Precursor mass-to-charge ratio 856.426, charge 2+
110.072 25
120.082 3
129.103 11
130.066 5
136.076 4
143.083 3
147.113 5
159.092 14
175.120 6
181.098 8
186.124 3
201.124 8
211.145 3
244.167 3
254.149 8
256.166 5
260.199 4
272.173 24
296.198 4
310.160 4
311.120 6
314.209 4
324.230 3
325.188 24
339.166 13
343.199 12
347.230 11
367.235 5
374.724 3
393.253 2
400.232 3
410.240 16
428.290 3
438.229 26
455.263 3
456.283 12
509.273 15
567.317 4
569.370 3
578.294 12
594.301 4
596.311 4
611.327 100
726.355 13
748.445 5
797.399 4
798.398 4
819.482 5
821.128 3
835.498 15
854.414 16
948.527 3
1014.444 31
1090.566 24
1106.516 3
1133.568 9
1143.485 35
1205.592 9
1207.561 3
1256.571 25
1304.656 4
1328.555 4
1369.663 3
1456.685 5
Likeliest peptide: AAISLLEC[Carbamidomethyl]GADPNQPR
Assignment confidence: high
Mods: carbamidomethylation on C8; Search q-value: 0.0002; From protein: Uncharacterized protein (Tb09.211.0690, Q38E88); Protein's organism: Trypanosoma brucei
Labelled peaks: 611.327 y5, 1143.485 y10, 1014.444 y9, 1256.571 y11, 325.188 b4-H2O, 272.173 y2, 854.414 y8, 726.355 y6, 456.283 b5, 343.199 b4, 201.124 int. IS, 175.120 y1, 256.166 b3, 1456.685 y13, 296.198 int. ISL-H2O, 314.209 int. ISL, 797.399 y7, 594.301 y5-NH3, 428.290 a5, 569.370 b6, 143.083 b2, 1369.663 y12, 400.232 y3

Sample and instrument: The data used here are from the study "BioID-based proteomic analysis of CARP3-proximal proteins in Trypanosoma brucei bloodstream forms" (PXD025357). The origin of the sample is Trypanosoma brucei. enzyme=trypsin. The experiment used Q Exactive as its mass spectrometer. Fragment m/z values are singly charged equivalents where a charge could be assigned, and as recorded otherwise.